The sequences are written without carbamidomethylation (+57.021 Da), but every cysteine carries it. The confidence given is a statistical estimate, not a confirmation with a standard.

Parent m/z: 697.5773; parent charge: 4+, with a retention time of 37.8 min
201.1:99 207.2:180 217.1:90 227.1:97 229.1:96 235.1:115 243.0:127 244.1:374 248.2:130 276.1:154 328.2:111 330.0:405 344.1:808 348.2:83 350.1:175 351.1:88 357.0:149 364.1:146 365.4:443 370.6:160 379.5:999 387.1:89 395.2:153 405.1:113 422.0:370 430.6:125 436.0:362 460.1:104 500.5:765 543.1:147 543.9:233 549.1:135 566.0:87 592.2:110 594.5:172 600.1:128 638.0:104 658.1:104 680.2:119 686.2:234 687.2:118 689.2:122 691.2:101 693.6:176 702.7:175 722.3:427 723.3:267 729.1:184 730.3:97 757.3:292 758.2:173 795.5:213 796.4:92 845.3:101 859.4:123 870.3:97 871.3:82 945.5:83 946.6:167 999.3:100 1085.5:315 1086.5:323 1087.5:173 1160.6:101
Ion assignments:
* 248.2 = y2
* 395.2 = y3
* 722.3 = y6
* 859.4 = y7
* 1085.5 = y9
* 549.1 = b4
* 686.2 = b5
* 344.1 = b5^2
* 379.5 = b6^2
* 870.3 = b7
* 436.0 = b7^2
* 999.3 = b8
* 500.5 = b8^2
* 566.0 = b9^2
* 594.5 = b10^2
* 702.7 = b12^2
* 795.5 = b14^2
* 757.3 = b6 or y13^2
* 687.2 = b5 isotope
Top candidate: NYRDHAIEMGSEADIPEHPMVFTK (prob. 0.99)
Modifications: none; Molecular formula: C121H183N33O39S2; Calculated monoisotopic mass: 2786.2792 Da; Precursor error: +0.3 ppm; Matched intensity: 45%; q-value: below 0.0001; Source protein: Oxaloacetate tautomerase YisK (yisK, O06724); Residues: 100-123; Protein's organism: Bacillus subtilis; Residues the ladder does not order: N1-D4, S11-E12, A13-D14, P16-E17, P19-V21, T23-K24

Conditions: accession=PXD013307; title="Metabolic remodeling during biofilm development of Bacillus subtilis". Taxon: Bacillus subtilis subsp. subtilis NCIB 3610 = ATCC 6051 = DSM 10. Cleavage enzyme: trypsin. The data were collected using HCD fragmentation. Fragment tolerance: 0.5 m/z.